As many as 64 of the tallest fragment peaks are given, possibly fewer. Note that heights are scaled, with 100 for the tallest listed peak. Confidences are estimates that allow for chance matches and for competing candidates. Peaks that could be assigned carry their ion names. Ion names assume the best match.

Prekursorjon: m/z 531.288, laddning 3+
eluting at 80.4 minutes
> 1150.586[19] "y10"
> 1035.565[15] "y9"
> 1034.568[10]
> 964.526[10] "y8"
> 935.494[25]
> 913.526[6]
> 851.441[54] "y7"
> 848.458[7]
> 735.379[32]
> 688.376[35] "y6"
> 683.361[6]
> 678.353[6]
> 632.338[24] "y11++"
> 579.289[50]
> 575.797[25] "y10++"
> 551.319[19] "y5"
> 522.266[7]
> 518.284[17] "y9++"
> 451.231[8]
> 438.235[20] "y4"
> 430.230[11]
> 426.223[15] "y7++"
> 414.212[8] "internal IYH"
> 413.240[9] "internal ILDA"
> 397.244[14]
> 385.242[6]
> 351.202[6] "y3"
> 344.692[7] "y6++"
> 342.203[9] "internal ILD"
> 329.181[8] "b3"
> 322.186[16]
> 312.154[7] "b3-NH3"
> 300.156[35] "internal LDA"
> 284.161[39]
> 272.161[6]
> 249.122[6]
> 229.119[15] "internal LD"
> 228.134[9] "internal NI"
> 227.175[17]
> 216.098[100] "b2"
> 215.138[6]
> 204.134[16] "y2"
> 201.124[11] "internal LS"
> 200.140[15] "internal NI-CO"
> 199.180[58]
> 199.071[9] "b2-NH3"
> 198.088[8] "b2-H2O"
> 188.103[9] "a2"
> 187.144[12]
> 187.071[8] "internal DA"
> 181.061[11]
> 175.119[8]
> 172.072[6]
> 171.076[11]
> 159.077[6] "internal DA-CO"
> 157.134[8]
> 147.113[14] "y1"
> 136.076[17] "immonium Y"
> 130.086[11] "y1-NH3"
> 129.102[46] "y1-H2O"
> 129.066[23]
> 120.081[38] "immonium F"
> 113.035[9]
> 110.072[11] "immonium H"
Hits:
1. TNILDAIYHLSFGK (almost certain, 99%)
Modified residues: none
Chemical formula: C74H114N18O21
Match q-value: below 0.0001
Protein match: DNA replication and repair protein RecF (recF, A0ABY0UJE6)
Location: 37-50
Order not fixed by the main ion series: T1-N2
Another precursor seems to contribute: LLSDKVSIGVGAEFR, charge 3, m/z 530.97; its peaks: y1 175.119; b2 227.175; y2 322.186; y3 451.231; y4 522.266; y5 579.289; y6 678.353; y7 735.379; y8 848.458; y9 935.494; y10 1034.568

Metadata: organism=Maribacter sp. MAR_2009_72. Experimental condition: strain: MAR_2009_72 (DSM 29384); material: cells; medium: HaHa_100V with 0.3 g/L casamino acids; treatment: galactose; dose: 2 g/L; time: harvest at OD600 0.25. Cleaved with trypsin. For these measurements the instrument was Q Exactive HF and fragmentation was done by HCD.